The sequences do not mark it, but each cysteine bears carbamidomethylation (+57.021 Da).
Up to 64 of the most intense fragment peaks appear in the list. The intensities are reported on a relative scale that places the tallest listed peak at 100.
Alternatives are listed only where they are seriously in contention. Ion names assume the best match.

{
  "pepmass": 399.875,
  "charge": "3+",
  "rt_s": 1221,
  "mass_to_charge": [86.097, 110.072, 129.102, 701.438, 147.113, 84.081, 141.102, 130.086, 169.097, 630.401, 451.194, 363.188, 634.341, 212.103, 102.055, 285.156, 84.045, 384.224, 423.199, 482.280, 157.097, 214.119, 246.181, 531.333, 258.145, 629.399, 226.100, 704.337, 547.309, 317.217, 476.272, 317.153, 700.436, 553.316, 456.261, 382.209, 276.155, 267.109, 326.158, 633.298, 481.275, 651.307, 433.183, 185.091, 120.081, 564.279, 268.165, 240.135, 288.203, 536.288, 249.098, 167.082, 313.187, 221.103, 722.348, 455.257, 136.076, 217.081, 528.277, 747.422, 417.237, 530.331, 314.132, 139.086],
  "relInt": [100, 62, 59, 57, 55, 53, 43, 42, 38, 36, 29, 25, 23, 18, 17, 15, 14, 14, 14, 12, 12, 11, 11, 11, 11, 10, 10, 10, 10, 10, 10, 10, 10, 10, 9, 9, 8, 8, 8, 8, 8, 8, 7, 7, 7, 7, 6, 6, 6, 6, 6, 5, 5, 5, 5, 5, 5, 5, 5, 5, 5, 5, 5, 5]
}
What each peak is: 84.045 (E-H2O immonium), 84.081 (K-NH3 immonium), 86.097 (L/I immonium), 102.055 (E immonium), 110.072 (H immonium), 129.102 (y1-H2O), 130.086 (y1-NH3), 147.113 (y1), 157.097 (a2), 167.082 (b2-H2O), 185.091 (b2), 217.081 (SE internal), 226.100 (b4++), 249.098 (EH-H2O internal), 258.145 (y2-H2O), 267.109 (EH internal), 276.155 (y2), 314.132 (b3), 317.153 (b6-H2O++), 326.158 (b6++), 363.188 (y3), 423.199 (a4), 433.183 (b4-H2O), 451.194 (b4), 476.272 (y4), 547.309 (y5), 564.279 (b5), 633.298 (b6-H2O), 634.341 (y6), 651.307 (b6), 704.337 (b7-H2O), 722.348 (b7), 747.422 (y7)
Best hit: (+26)-ASEHLSALSEK
Match confidence: 85%
Modified residues: an acetaldehyde adduct on the N-terminus
Matched intensity: 62%
Bonds covered: 9 of 10
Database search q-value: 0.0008
Precursor neutral mass: 1196.603 Da
Order not fixed by the main ion series: A1-S2

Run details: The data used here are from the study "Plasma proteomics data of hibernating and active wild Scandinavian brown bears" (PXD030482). The sample originates from Ursus arctos arctos. The sample: material: blood plasma (EDTA); extract: 50K MWCO filter permeate. Digested with trypsin. Instrument: Q Exactive HF (fragmentation by HCD).